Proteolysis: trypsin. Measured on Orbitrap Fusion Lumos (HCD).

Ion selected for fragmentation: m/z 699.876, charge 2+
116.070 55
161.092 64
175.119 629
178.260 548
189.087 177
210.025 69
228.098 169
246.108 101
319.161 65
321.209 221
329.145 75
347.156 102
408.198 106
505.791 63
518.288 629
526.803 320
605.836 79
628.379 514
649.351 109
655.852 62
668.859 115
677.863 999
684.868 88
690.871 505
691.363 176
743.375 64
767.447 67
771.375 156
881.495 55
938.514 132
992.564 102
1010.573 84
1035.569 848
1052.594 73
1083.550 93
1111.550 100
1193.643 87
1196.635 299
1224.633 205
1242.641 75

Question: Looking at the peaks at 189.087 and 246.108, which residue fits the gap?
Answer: Subtraction gives 57.021, which matches the residue mass of glycine (G) (57.021).

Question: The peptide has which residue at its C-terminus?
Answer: Arginine [R].

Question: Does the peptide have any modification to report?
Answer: No reportable modification.

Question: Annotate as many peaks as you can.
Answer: 1035.569 is y10-NH3; 175.119 is y1; 518.288 is y10-NH3++; 628.379 is y6; 690.871 is precursor-H2O++; 526.803 is y10++; 1196.635 is a13; 1224.633 is b13; 189.087 is b2; 691.363 is precursor-NH3++; 228.098 is b3-H2O; 771.375 is b8; 938.514 is y9-NH3; 649.351 is y13++; 347.156 is b4; 246.108 is b3; 1111.550 is b12; 1083.550 is a12; 1193.643 is y12-NH3; 605.836 is y12++; 329.145 is b4-H2O; 1052.594 is y10; 767.447 is y7-NH3; 319.161 is a4; 743.375 is a8; 161.092 is a2; 881.495 is y8-NH3

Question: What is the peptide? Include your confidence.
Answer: TSGTPGNRPGSVIR 0.99

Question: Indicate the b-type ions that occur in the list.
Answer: b2, b3, b4, b8, b12 and b13.